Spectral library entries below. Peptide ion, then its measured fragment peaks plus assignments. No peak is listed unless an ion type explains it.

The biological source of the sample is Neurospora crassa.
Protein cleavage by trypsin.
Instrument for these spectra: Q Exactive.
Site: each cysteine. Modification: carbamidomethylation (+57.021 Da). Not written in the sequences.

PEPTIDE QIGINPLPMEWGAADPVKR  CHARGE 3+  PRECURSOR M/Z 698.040
1) [499.337] 100 = y4
2) [813.460] 35 = y8
3) [214.155] 31 = a2
4) [159.092] 28 = imm W
5) [197.129] 27 = internal PV
6) [358.144] 27 = internal PME
7) [143.118] 27 = internal IG-CO
8) [175.120] 24 = y1
9) [508.289] 22 = b5-H2O
10) [999.539] 22 = y9
11) [1356.676] 21 = y12
12) [183.150] 16 = internal PL-CO
13) [129.066] 16 = internal GA
14) [678.843] 15 = y12++
15) [325.188] 15 = internal INP
16) [242.151] 14 = b2
17) [229.101] 14 = internal PM
18) [201.106] 14 = internal PM-CO
19) [169.134] 11 = internal PV-CO
20) [285.157] 11 = internal GIN
21) [225.124] 10 = b2-NH3
22) [1128.585] 10 = y10
23) [171.113] 10 = internal IG
24) [718.432] 10 = b7-H2O
25) [526.301] 9 = b5
26) [101.072] 9 = a1
27) [211.144] 9 = internal PL
28) [685.402] 9 = y6
29) [756.436] 8 = y7
30) [614.365] 8 = y5
31) [299.172] 7 = b3
32) [212.103] 6 = internal NP
33) [312.154] 6 = internal DPV
34) [104.054] 6 = imm M
Confidence in the match: 0.99

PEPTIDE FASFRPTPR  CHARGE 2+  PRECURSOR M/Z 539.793
1) [120.081] 100 = imm F
2) [175.120] 59 = y1
3) [191.119] 41 = a2
4) [470.274] 27 = y4
5) [843.450] 22 = y7-NH3
6) [219.113] 20 = b2
7) [158.093] 12 = y1-NH3
8) [255.145] 11 = y2-NH3
9) [112.087] 10 = imm R-NH3
10) [914.480] 10 = y8-NH3
11) [530.786] 5 = precursor-H2O++
12) [306.147] 5 = b3
13) [288.135] 5 = b3-H2O
14) [756.412] 4 = y6-NH3
15) [272.173] 4 = y2
16) [157.108] 4 = y1-H2O
17) [452.262] 3 = y4-H2O
Confidence in the match: 0.98

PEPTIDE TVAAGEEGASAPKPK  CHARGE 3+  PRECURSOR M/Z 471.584
1) [173.129] 100 = a2
2) [226.155] 44 = y2-H2O
3) [129.103] 34 = y1-H2O
4) [244.166] 31 = y2
5) [469.315] 21 = y4
6) [201.124] 20 = b2
7) [187.072] 18 = internal GE
8) [755.443] 18 = y8
9) [627.384] 13 = y6
10) [101.072] 13 = internal AG-CO
11) [115.087] 11 = internal AA-CO
12) [884.487] 10 = y9
13) [159.077] 10 = internal AS
14) [143.082] 10 = internal AA
15) [102.056] 8 = imm E
16) [200.104] 7 = internal AAG
17) [147.113] 7 = y1
18) [316.116] 6 = internal GEE
19) [698.424] 5 = y7
20) [272.161] 5 = b3
21) [258.109] 5 = internal AGE
22) [1070.551] 5 = y11
23) [129.066] 5 = internal AG
24) [540.352] 5 = y5
25) [141.066] 5 = internal AS-H2O
26) [169.098] 4 = internal AP
27) [130.086] 4 = y1-NH3
28) [141.103] 3 = internal AP-CO
29) [241.083] 3 = internal EE-H2O
30) [372.262] 3 = y3
31) [571.301] 3 = y12++
32) [329.146] 3 = internal AAGE
33) [297.193] 3 = internal APK
34) [171.113] 3 = internal VA
35) [259.092] 2 = internal EE
36) [535.778] 2 = y11++
37) [387.152] 2 = internal AGEE
38) [131.082] 2 = internal AS-CO
39) [143.119] 2 = internal VA-CO
40) [323.207] 2 = internal PKP
Confidence in the match: 0.99

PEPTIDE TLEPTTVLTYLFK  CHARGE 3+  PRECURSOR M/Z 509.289
1) [187.145] 100 = a2
2) [294.182] 64 = y2
3) [215.140] 48 = b2
4) [671.379] 43 = y5
5) [136.076] 41 = imm Y
6) [282.146] 36 = internal PTT-H2O
7) [378.203] 36 = internal LTY
8) [784.463] 35 = y6
9) [147.113] 34 = y1
10) [360.194] 31 = internal LTY-H2O
11) [129.103] 31 = y1-H2O
12) [407.266] 28 = y3
13) [570.330] 26 = y4
14) [120.081] 26 = imm F
15) [130.087] 19 = y1-NH3
16) [344.182] 17 = b3
17) [277.154] 15 = y2-NH3
18) [197.129] 12 = b2-H2O
19) [276.171] 11 = y2-H2O
20) [625.319] 10 = b6-H2O
21) [643.331] 9 = b6
22) [766.448] 7 = y6-H2O
23) [300.156] 7 = internal PTT
24) [491.288] 7 = internal LTYL
25) [724.385] 5 = b7-H2O
26) [525.275] 5 = internal TYLF
Confidence in the match: 0.99

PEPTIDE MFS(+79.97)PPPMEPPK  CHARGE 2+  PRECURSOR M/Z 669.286
1) [341.219] 100 = y3
2) [129.103] 50 = y1-H2O
3) [795.408] 40 = y7
4) [120.081] 38 = imm F
5) [698.354] 38 = y6
6) [251.122] 35 = a2
7) [147.113] 29 = y1
8) [244.166] 28 = y2
9) [104.053] 25 = imm M
10) [455.194] 21 = internal PPME
11) [348.134] 19 = b3-H3PO4
12) [892.471] 18 = y8
13) [398.207] 15 = y7++
14) [130.087] 13 = y1-NH3
15) [279.116] 11 = b2
16) [102.056] 10 = imm E
17) [446.735] 10 = y8++
Confidence in the match: 0.99